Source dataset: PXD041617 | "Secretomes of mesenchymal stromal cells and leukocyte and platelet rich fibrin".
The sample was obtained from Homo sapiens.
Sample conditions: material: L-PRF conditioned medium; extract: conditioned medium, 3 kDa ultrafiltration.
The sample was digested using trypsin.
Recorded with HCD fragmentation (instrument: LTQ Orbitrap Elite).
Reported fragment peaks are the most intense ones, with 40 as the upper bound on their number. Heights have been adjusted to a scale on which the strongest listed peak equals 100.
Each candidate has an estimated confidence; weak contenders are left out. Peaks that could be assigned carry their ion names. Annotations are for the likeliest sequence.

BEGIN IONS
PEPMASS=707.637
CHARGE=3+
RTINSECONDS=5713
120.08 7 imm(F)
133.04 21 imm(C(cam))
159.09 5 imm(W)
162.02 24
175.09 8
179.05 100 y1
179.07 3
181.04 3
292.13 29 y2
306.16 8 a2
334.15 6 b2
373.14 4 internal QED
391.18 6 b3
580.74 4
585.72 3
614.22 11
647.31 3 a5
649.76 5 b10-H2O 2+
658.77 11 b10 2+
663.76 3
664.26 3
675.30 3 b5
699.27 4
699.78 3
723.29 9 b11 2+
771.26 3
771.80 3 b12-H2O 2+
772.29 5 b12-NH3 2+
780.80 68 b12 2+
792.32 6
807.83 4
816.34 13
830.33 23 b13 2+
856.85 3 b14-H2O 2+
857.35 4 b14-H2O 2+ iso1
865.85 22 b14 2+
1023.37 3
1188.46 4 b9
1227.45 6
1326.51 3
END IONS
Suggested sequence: FWGFHDC[+57.0215]THQEDVAVIC[+57.0215]
Probability: 0.99
Alternative assignments: n/a
Modifications: carbamidomethylation on C7 and carbamidomethylation on C17
Matched intensity: 76%
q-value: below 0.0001
Species: Homo sapiens
Precursor neutral mass: 2119.889 Da
Peptide ends: one end was not made by the enzyme
Residues whose order the peaks leave open: F1-W2, F4-H5, D6-H9